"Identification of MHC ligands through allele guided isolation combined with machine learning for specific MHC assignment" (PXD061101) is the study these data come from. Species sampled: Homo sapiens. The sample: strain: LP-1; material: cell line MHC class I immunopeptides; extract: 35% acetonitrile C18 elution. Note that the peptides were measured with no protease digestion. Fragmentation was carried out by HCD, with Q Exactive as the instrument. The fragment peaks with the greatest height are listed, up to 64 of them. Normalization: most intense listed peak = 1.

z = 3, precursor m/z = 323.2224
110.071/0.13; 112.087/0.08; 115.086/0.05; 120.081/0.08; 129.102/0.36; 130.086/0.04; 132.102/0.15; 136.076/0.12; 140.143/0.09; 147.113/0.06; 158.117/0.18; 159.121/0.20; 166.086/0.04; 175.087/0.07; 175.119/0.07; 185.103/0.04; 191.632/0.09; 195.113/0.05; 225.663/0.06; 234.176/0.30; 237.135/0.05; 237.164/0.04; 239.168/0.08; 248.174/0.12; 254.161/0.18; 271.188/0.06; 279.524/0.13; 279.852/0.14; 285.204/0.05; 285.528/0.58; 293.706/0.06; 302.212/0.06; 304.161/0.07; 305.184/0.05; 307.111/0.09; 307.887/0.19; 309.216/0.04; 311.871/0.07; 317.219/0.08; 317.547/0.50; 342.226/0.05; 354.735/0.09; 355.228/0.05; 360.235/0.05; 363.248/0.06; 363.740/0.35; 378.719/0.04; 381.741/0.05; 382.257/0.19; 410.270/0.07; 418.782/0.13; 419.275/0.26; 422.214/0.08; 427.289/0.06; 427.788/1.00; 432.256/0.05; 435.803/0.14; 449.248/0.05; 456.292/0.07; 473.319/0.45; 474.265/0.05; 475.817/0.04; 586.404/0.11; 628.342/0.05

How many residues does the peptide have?
The peptide is 8 residues long.

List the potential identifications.
#1 PRKLGRKL (prob. 0.99)

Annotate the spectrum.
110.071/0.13 ?; 112.087/0.08 imm. R-NH3; 115.086/0.05 ?; 120.081/0.08 ?; 129.102/0.36 ?; 130.086/0.04 ?; 132.102/0.15 y1; 136.076/0.12 ?; 140.143/0.09 ?; 147.113/0.06 ?; 158.117/0.18 ?; 159.121/0.20 ?; 166.086/0.04 ?; 175.087/0.07 ?; 175.119/0.07 ?; 185.103/0.04 ?; 191.632/0.09 b3 2+; 195.113/0.05 ?; 225.663/0.06 ?; 234.176/0.30 ?; 237.135/0.05 b2-NH3; 237.164/0.04 y4 2+; 239.168/0.08 b4-H2O 2+; 248.174/0.12 b4 2+; 254.161/0.18 b2; 271.188/0.06 ?; 279.524/0.13 ?; 279.852/0.14 ?; 285.204/0.05 ?; 285.528/0.58 ?; 293.706/0.06 y5 2+; 302.212/0.06 ?; 304.161/0.07 ?; 305.184/0.05 ?; 307.111/0.09 ?; 307.887/0.19 ?; 309.216/0.04 ?; 311.871/0.07 ?; 317.219/0.08 precursor-H2O 3+; 317.547/0.50 precursor-NH3 3+; 342.226/0.05 internal-GRK; 354.735/0.09 b6 2+; 355.228/0.05 ?; 360.235/0.05 ?; 363.248/0.06 ?; 363.740/0.35 ?; 378.719/0.04 ?; 381.741/0.05 ?; 382.257/0.19 b3; 410.270/0.07 b7-NH3 2+; 418.782/0.13 b7 2+; 419.275/0.26 ?; 422.214/0.08 ?; 427.289/0.06 y7-NH3 2+; 427.788/1.00 ?; 432.256/0.05 ?; 435.803/0.14 y7 2+; 449.248/0.05 ?; 456.292/0.07 y4-NH3; 473.319/0.45 y4; 474.265/0.05 ?; 475.817/0.04 ?; 586.404/0.11 y5; 628.342/0.05 ?

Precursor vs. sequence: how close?
The expected m/z is 323.2223, making the error +0.3 ppm.

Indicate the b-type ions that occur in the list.
b2, b3, b4, b6 and b7.

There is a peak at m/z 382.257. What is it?
m/z 382.257 is due to b3, that is, the first 3 residues (PRK), charge 1+.

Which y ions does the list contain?
y1, y4, y5 and y7.